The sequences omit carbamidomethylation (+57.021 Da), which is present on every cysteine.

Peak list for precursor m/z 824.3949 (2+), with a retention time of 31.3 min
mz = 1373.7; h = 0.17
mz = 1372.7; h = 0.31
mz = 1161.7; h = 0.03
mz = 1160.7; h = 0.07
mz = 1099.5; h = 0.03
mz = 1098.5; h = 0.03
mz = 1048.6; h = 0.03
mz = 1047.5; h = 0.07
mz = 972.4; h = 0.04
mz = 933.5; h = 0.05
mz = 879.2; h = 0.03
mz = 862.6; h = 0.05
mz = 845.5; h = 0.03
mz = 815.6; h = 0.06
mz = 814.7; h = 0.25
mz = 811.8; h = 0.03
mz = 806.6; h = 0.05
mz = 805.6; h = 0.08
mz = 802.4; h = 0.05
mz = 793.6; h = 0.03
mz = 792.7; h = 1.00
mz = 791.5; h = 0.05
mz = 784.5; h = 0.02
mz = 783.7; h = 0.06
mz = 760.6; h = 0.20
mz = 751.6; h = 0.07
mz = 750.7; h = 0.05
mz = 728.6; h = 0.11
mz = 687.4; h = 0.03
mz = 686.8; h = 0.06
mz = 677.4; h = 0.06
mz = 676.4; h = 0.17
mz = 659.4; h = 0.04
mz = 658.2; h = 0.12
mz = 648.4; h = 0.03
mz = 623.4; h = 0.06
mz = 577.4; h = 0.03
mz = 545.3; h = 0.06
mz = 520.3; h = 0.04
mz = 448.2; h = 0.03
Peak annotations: y4 448.2; y5 +E 577.4; y6 +V 676.4; y7 +D 791.5; y8 +A 862.6; y9 +A 933.5; y10 +N 1047.5; y11 +L 1160.7; y13 +PD 1372.7; y13++ 686.8; y14++ +M[+15.9949] 760.6; b9 972.4; y8-NH3 845.5; b14-H2O++ 728.6; a6 687.4; y6 13C 677.4; y10 13C 1048.6; y11 13C 1161.7; y13 13C 1373.7
Rank 1: KM[+15.9949]PDLNAADVEAAMR (very high, 99%)
Mods: oxidation on M2
Precursor mass error: -0.2 ppm
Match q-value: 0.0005
From protein: Large ribosomal subunit protein uL11 (rplK, Q06796)
Protein positions: 112-126
Taxon: Bacillus subtilis

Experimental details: The biological source of the sample is Bacillus subtilis subsp. subtilis str. 168. The digesting enzyme was trypsin. Precursor fragmentation: CID. Fragments were measured at unit resolution, so match them within 0.5 m/z.